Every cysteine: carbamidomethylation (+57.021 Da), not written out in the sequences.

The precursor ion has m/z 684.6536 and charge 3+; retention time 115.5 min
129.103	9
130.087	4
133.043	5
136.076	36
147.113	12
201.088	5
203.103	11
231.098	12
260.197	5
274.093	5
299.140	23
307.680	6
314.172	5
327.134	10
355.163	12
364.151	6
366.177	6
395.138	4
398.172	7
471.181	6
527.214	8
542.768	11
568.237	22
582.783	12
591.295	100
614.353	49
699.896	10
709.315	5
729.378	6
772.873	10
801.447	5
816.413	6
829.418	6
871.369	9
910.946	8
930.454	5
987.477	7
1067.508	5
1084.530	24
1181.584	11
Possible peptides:
  YYAELCAPPGNSDPEQLK (high, 99%)
Mods: only the fixed ones
Mass error: +4.1 ppm
Backbone bonds with an ion: 12 of 17
Protein: Phosphopentomutase (PGM2, Q96G03)
Measured neutral mass: 2050.939 Da
Peak assignments: 591.295 (y11^2) | 614.353 (y5) | 136.076 (Imm-Y) | 1084.530 (y10) | 299.140 (a2) | 568.237 (internal PPGNSD) | 355.163 (internal PEQ) | 147.113 (y1) | 582.783 (y11-NH3^2) | 1181.584 (y11) | 542.768 (y10^2) | 327.134 (b2) | 871.369 (b7) | 129.103 (y1-H2O) | 527.214 (b4) | 398.172 (b3) | 987.477 (y9) | 729.378 (y6) | 816.413 (y7) | 366.177 (internal PPGN) | 364.151 (internal YAE) | 307.680 (y5^2) | 471.181 (internal PGNSD) | 133.043 (Imm-C(cam)) | 201.088 (internal AE) | 314.172 (internal AEL) | 260.197 (y2) | 930.454 (y8) | 1067.508 (y10-NH3) | 130.087 (y1-NH3)

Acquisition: The sample derives from Homo sapiens. The sample: material: colorectal tissue, microdissected cells (FFPE); clinical group: cancer. enzyme=trypsin. Precursors were fragmented using HCD.